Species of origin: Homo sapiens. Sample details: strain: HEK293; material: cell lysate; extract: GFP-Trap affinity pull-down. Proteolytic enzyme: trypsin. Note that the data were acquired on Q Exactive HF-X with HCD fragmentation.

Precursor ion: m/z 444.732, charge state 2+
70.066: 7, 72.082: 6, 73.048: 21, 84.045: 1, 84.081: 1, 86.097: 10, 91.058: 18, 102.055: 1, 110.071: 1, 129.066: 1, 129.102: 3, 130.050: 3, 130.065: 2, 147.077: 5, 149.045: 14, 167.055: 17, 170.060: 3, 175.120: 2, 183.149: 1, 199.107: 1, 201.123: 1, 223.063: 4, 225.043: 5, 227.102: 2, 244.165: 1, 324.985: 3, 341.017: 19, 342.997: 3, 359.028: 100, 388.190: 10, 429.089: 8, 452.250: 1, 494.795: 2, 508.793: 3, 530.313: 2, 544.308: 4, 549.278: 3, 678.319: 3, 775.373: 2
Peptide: LPEYNPR
Reliability: probable, 90%
Alternative assignments: none
Modifications: none | Cleavages seen: 4 of 6 | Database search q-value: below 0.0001 | Taxon: Homo sapiens | Neutral mass: 887.449 Da | Residues whose order the peaks leave open: Y4-P6
Peaks accounted for: {"imm. P": 70.066, "imm. E-H2O": 84.045, "imm. L/I": 86.097, "imm. E": 102.055, "y1": 175.120, "a2": 183.149, "y6^2": 388.190, "y4": 549.278, "y5": 678.319, "y6": 775.373}